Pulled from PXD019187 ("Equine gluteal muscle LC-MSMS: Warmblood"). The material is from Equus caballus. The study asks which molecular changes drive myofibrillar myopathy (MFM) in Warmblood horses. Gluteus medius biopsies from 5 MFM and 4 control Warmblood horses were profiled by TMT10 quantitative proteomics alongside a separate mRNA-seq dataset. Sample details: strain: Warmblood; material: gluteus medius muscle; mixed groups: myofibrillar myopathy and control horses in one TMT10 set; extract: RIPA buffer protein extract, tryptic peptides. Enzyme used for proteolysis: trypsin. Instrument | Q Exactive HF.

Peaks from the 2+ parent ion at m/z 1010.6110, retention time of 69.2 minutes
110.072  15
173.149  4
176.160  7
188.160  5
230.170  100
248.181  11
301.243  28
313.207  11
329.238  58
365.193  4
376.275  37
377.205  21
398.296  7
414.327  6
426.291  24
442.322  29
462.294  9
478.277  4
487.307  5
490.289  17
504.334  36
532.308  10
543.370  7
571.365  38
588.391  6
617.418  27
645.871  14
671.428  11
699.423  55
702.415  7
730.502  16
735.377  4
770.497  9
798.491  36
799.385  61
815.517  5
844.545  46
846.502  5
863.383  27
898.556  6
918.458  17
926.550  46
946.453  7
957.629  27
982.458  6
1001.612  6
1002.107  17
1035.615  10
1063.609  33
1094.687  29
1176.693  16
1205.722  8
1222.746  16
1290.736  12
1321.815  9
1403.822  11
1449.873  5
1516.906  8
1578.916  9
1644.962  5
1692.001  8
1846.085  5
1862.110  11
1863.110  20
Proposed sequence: [TMT6plex]-VIEQVQHINLLQK[TMT6plex]
Confidence: almost certain, 99%
Monoisotopic mass: 2019.2246 Da
Mass error: -8.5 ppm
Matched intensity: 76%
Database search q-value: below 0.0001
Protein: Fibrinogen alpha chain (FGA, A0A3Q2HTG2)
Protein positions: 142-154
Measured neutral mass: 2019.207 Da
Order not shown by the fragments: none
Marked peaks: 110.072 H immonium, 230.170 intact tag, 301.243 a1, 329.238 b1, 365.193 internal VQH, 376.275 y1, 414.327 a2, 442.322 b2, 478.277 internal VQHI, 487.307 y2-NH3, 504.334 y2, 532.308 b7 2+, 543.370 a3, 571.365 b3, 617.418 y3, 645.871 b9 2+, 671.428 a4, 699.423 b4, 702.415 b10 2+, 730.502 y4, 770.497 a5, 798.491 b5, 844.545 y5, 846.502 y12 2+, 898.556 a6, 926.550 b6, 957.629 y6, 1001.612 p-H2O 2+, 1002.107 p-NH3 2+, 1035.615 a7, 1063.609 b7, 1094.687 y7, 1176.693 b8, 1205.722 y8-NH3, 1222.746 y8, 1290.736 b9, 1321.815 y9, 1403.822 b10, 1449.873 y10, 1516.906 b11, 1578.916 y11, 1644.962 b12, 1692.001 y12